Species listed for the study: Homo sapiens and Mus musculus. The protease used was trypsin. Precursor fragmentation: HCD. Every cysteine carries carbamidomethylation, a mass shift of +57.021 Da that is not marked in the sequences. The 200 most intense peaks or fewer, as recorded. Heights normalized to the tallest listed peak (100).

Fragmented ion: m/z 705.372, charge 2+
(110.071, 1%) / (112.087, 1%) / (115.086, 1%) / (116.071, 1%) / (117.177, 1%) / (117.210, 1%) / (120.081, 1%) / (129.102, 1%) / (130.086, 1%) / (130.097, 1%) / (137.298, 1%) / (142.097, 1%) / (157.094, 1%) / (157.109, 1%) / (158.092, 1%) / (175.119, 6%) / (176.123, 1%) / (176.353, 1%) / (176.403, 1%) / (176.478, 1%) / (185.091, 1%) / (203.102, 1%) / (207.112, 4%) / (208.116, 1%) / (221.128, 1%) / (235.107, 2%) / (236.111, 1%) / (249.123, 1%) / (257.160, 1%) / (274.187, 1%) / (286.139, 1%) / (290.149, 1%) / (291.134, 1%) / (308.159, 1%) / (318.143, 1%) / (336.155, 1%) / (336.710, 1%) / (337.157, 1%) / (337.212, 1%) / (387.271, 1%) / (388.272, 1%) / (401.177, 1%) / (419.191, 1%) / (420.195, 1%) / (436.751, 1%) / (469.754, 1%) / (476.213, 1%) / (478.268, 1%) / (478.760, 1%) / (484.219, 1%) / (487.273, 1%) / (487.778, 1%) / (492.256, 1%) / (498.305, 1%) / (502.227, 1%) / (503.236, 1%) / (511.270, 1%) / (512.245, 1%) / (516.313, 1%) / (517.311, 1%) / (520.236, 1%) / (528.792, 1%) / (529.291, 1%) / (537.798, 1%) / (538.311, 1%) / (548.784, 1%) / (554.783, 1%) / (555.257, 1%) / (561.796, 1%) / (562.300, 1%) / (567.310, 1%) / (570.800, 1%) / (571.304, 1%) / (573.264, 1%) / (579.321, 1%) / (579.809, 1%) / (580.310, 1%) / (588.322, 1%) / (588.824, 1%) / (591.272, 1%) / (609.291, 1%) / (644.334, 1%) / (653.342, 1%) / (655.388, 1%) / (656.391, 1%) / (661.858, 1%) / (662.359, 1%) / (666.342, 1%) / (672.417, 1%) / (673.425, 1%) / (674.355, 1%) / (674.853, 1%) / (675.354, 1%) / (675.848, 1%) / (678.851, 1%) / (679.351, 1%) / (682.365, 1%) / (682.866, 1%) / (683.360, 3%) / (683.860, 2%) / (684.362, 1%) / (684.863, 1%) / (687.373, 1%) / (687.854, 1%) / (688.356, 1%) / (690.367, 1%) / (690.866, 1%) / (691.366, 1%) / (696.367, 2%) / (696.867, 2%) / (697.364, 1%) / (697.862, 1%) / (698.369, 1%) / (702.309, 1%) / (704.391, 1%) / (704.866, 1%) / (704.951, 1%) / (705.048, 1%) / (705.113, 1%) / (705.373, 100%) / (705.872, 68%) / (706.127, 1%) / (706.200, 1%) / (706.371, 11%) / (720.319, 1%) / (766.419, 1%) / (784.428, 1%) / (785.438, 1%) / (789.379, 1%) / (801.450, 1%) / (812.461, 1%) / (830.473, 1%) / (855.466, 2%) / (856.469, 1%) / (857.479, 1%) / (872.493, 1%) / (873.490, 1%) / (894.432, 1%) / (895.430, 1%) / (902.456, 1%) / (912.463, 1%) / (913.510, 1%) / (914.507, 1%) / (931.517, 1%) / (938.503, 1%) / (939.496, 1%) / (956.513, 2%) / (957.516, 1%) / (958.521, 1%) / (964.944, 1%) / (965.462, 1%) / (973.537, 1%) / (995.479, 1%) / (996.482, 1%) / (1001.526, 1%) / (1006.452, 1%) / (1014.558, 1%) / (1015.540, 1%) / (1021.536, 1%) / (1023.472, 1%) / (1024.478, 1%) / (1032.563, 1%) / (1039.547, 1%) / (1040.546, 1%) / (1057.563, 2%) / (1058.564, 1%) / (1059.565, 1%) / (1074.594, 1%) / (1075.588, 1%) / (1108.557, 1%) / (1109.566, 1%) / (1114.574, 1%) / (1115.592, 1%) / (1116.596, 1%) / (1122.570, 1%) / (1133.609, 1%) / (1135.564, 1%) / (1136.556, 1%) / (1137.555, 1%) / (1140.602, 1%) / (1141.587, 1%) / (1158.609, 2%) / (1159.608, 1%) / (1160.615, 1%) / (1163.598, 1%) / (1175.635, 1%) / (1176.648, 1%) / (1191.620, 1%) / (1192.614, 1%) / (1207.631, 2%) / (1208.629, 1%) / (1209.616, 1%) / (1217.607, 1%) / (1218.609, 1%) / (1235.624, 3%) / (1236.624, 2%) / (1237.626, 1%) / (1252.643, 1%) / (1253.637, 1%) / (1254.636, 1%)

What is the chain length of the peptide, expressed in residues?
It has 12 residues.

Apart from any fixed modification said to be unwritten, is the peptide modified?
No modification to report.

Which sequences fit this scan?
#1 SFTTTAEREIVR: 0.99

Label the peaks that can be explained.
175.119: y1+ +R, 274.187: y2+ +V, 387.271: y3+ +I, 516.313: y4+ +E, 672.417: y5+ +R, 801.450: y6+ +E, 872.493: y7+ +A, 436.751: y7++, 973.537: y8+ +T, 487.273: y8++, 1074.594: y9+ +T, 537.798: y9++, 1175.635: y10+ +T, 588.322: y10++, 661.858: y11++ +F, 235.107: b2+ +SF, 336.155: b3+ +T, 609.291: b6+ +TTA, 894.432: b8+ +ER, 1023.472: b9+ +E, 512.245: b9++, 1136.556: b10+ +I, 1235.624: b11+ +V, 157.109: y1-H2O+, 158.092: y1-NH3+, 257.160: y2-NH3+, 498.305: y4-H2O+, 655.388: y5-NH3+, 784.428: y6-NH3+, 855.466: y7-NH3+, 956.513: y8-NH3+, 478.268: y8-H2O++, 478.760: y8-NH3++, 1057.563: y9-NH3+, 528.792: y9-H2O++, 1158.609: y10-NH3+, 579.321: y10-H2O++, 579.809: y10-NH3++, 653.342: y11-NH3++, 318.143: b3-H2O+, 419.191: b4-H2O+, 520.236: b5-H2O+, 591.272: b6-H2O+, 720.319: b7-H2O+, 1006.452: b9-NH3+, 503.236: b9-H2O++, 1217.607: b11-H2O+, 207.112: a2+, 308.159: a3+, 995.479: a9+, 1108.557: a10+, 1207.631: a11+, 696.367: precursor-H2O++, 705.373: precursor++, 185.091: internal TT-H2O, 203.102: internal TT, 221.128: internal FT-CO, 249.123: internal FT, 112.087: imm(R-NH3), 120.081: imm(F), 176.123: y1+ isotope, 208.116: a2+ isotope, 236.111: b2+ isotope, 337.157: b3+ isotope, 388.272: y3+ isotope, 420.195: b4-H2O+ isotope, 487.778: y8++ isotope, 529.291: y9-H2O++ isotope, 580.310: y10-NH3++ isotope, 588.824: y10++ isotope, 656.391: y5-NH3+ isotope, 662.359: y11++ isotope, 673.425: y5+ isotope, 696.867: precursor-H2O++ isotope, 697.364: precursor-H2O++ 2nd isotope, 697.862: precursor-H2O++ 3rd isotope, 705.872: precursor++ isotope, 706.371: precursor++ 2nd isotope, 785.438: y6-NH3+ isotope, 856.469: y7-NH3+ isotope, 857.479: y7-NH3+ 2nd isotope, 873.490: y7+ isotope, 895.430: b8+ isotope, 957.516: y8-NH3+ isotope, 958.521: y8-NH3+ 2nd isotope, 996.482: a9+ isotope, 1024.478: b9+ isotope, 1058.564: y9-NH3+ isotope, 1059.565: y9-NH3+ 2nd isotope, 1109.566: a10+ isotope, 1137.555: b10+ isotope, 1159.608: y10-NH3+ isotope, 1160.615: y10-NH3+ 2nd isotope, 1176.648: y10+ isotope, 1208.629: a11+ isotope, 1218.609: b11-H2O+ isotope, 1236.624: b11+ isotope, 1237.626: b11+ 2nd isotope

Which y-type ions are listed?
y1, y2, y3, y4, y5, y6, y7, y8, y9, y10 and y11.

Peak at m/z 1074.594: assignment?
That's y9+ at m/z 1074.594, in other words the last 9 residues (TTAEREIVR), charge 1+.

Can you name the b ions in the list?
b2, b3, b6, b8, b9, b10 and b11.

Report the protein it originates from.
Actin, cytoplasmic 2 (ACTG1, P63261, Homo sapiens), residues 199 to 210 (not unique: other genes encoding it, 3).